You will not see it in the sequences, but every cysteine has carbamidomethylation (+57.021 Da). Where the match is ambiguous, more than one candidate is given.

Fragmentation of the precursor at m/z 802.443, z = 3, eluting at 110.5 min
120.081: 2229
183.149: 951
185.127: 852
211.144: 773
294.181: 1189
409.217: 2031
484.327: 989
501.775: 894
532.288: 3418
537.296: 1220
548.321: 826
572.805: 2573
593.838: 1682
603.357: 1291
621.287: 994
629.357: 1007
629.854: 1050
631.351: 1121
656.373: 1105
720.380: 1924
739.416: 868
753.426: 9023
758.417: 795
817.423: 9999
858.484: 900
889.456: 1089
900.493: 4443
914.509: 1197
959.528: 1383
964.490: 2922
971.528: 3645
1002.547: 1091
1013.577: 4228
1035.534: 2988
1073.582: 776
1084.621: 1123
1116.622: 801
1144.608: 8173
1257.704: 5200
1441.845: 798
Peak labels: y7 (817.42), y7-CH4SO (753.43), b11 (1144.61), b12 (1257.70), y8-CH4SO (900.49), b10 (1013.58), y9-CH4SO (971.53), y9 (1035.53), y8 (964.49), b11^2 (572.81), F immonium (120.08), y7^2 (409.22), y6 (720.38), b6 (603.36), b9 (914.51), y10-CH4SO (1084.62), y11^2 (631.35), y6-CH4SO (656.37), b12^2 iso1 (629.85), b12^2 (629.36), y4-CH4SO (484.33), internal PI-CO (183.15), b2 (185.13), y4 (548.32), a11 (1116.62), b14 (1441.85), internal PI (211.14)
Best hit: LAAPIHPDVVMLIAFPGDILM[+15.9949]R (confident)
Modified residues: oxidation on M21 | Theoretical neutral mass: 2404.3011 Da | Matched intensity: 82%

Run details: Organism of origin: Rattus norvegicus. The digest was prepared with trypsin. The spectra come from Orbitrap Exploris 480, and fragmentation was by HCD.